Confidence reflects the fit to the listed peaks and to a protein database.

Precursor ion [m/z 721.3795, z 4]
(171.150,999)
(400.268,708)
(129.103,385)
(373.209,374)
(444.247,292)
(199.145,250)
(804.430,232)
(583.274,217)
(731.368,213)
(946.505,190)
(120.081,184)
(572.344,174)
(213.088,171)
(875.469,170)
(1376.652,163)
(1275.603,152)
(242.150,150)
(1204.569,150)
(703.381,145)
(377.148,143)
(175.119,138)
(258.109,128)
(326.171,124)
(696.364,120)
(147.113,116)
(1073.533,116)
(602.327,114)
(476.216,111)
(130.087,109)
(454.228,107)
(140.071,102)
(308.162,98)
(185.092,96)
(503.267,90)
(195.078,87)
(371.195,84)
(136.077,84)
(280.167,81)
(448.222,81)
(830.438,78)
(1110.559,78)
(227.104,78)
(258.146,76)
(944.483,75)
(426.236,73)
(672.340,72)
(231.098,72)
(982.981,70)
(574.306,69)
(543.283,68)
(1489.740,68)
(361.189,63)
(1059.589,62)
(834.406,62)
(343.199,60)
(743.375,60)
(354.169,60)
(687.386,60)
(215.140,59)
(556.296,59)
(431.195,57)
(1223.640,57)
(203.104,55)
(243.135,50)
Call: ETLQELYKEFKGDEILAATMKAPEK
ID confidence: 0.90
Molecular formula: C129H208N30O42S; Mass error: +3.7 ppm; Bonds covered: 11 of 24; From protein: RING-type E3 ubiquitin-protein ligase PPIL2 (PPIL2, Q13356); Location: 206-230; Taxon: Homo sapiens; Precursor neutral mass: 2881.489 Da; Order not shown by the fragments: E1-T2, L3-K8, E9-I15, P23-E24
Fragment assignments: 120.081 [imm F]; 129.103 [y1-H2O]; 130.087 [y1-NH3]; 136.077 [imm Y]; 147.113 [y1]; 203.104 [a2]; 213.088 [b2-H2O]; 231.098 [b2]; 258.146 [y2-H2O]; 326.171 [b3-H2O]; 343.199 [int. TLQ]; 361.189 [int. TMK]; 371.195 [int. LQE]; 373.209 [y3]; 426.236 [y4-H2O]; 444.247 [y4]; 448.222 [int. FKGD]; 454.228 [b4-H2O]; 503.267 [b8^2]; 572.344 [y5]; 583.274 [b5-H2O]; 696.364 [b6-H2O]; 703.381 [y6]; 804.430 [y7]; 875.469 [y8]; 946.505 [y9]; 1059.589 [y10]

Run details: Organism of origin: Homo sapiens. Enzyme used for proteolysis: trypsin. The spectra were recorded with HCD fragmentation.